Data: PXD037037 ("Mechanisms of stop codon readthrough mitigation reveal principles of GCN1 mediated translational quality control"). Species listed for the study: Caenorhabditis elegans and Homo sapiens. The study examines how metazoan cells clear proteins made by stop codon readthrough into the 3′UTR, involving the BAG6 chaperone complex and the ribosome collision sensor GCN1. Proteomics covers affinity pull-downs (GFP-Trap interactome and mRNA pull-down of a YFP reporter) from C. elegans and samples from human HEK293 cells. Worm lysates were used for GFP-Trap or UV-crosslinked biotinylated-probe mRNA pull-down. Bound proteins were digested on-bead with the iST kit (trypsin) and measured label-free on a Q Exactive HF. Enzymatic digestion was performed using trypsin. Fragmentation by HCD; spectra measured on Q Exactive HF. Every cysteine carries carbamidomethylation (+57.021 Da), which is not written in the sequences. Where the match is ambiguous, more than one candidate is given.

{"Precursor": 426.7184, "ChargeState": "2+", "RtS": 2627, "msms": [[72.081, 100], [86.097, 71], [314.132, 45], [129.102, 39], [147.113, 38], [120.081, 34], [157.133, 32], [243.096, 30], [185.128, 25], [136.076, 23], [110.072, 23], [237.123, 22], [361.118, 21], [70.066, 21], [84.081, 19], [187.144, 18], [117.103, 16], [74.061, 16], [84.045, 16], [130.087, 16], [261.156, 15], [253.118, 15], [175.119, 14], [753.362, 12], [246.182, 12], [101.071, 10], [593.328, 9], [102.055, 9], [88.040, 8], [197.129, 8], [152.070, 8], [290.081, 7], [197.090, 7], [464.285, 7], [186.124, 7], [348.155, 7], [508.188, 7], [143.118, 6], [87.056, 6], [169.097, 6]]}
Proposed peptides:
- VCEAFVK | 99%
Modified residues: only the fixed ones | Molecular formula: C38H61N9O11S | Theoretical neutral mass: 851.4211 Da | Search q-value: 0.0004 | Protein match: Probable glycerol-3-phosphate dehydrogenase 2 (gpdh-2, P34517) | Protein positions: 316-322 | Species: Caenorhabditis elegans | Residues whose order the peaks leave open: A4-F5
Annotated peaks: 147.113 y1 | 246.182 y2 | 464.285 y4 | 593.328 y5 | 753.362 y6 | 129.102 y1-H2O | 130.087 y1-NH3 | 348.155 int(EAF) | 361.118 int(CEA) | 508.188 int(CEAF) | 72.081 V immonium | 84.045 E-H2O immonium | 84.081 K-NH3 immonium | 102.055 E immonium | 120.081 F immonium